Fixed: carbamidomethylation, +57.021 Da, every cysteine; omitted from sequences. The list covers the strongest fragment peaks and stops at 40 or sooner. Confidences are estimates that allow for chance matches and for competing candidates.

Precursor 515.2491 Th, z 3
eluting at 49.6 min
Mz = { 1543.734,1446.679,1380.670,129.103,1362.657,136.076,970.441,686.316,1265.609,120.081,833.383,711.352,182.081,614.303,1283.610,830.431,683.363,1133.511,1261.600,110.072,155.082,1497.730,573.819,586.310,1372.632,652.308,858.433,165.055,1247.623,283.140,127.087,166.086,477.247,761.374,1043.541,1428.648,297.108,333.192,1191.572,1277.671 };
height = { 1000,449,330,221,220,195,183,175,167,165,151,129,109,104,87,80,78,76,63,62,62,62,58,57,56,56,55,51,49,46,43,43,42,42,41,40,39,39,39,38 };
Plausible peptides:
* PGQKYHFGKFGDY (almost certain, 99%)
Chemical formula: C74H98N18O19
Monoisotopic mass: 1542.7256 Da
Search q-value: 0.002
Source protein: Gastricsin (Pgc, Q9D7R7)
Neutral mass: 1542.725 Da
Fragment ions: [(1543.73, "parent"), (1446.68, "y_12"), (1362.66, "b_12"), (136.08, "Imm-Y"), (970.44, "y_8"), (686.32, "y_6"), (120.08, "Imm-F"), (833.38, "y_7"), (711.35, "b_6"), (182.08, "y_1"), (830.43, "a_7"), (683.36, "a_6"), (1133.51, "y_9"), (1261.60, "y_10"), (110.07, "Imm-H"), (155.08, "b_2"), (1372.63, "y_11-NH3"), (858.43, "b_7"), (1247.62, "b_11"), (283.14, "b_3"), (127.09, "a_2"), (477.25, "internal GQKY"), (1043.54, "b_9"), (297.11, "y_2"), (333.19, "internal FGK")]

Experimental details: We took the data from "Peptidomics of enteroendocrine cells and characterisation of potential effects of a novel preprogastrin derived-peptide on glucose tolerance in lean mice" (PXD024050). This sample is of Mus musculus origin. Sample preparation did not include digestion with a protease. Instrument for these spectra: Q Exactive.